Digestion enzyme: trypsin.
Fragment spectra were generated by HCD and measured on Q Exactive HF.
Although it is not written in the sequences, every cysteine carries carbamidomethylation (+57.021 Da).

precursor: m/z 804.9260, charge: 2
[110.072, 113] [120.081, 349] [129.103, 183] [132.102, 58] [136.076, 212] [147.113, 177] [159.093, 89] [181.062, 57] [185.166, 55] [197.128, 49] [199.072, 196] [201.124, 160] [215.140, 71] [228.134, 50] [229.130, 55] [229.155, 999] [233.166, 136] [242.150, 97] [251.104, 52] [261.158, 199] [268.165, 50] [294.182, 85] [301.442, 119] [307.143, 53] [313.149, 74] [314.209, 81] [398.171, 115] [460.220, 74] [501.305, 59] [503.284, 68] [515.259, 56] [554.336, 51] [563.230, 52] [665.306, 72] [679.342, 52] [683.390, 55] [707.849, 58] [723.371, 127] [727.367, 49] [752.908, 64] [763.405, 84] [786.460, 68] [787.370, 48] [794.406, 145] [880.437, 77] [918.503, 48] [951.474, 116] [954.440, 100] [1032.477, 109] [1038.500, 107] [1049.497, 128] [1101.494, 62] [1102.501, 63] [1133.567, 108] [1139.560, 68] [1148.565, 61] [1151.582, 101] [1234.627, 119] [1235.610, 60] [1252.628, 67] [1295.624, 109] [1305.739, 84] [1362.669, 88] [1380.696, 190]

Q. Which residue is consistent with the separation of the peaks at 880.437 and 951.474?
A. The difference is 71.037, which corresponds to alanine (A), residue mass 71.037.

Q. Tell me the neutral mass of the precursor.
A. Take the m/z, subtract 1.00728, multiply what remains by 2, and you get 1607.837 Da.

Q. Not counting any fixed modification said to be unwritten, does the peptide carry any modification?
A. No, there is none to report.

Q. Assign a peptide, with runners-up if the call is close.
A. IQCLVEHASLTQPL (confidence 99%)

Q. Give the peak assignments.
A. 110.072 [Imm-H], 132.102 [y1], 229.155 [y2], 242.150 [b2], 515.259 [b4], 880.437 [b7], 951.474 [b8], 1038.500 [b9], 1133.567 [b10-H2O], 1151.582 [b10], 1234.627 [b11-H2O], 1235.610 [b11-NH3], 1252.628 [b11], 1362.669 [b12-H2O], 1380.696 [b12]

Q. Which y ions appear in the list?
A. y1 and y2.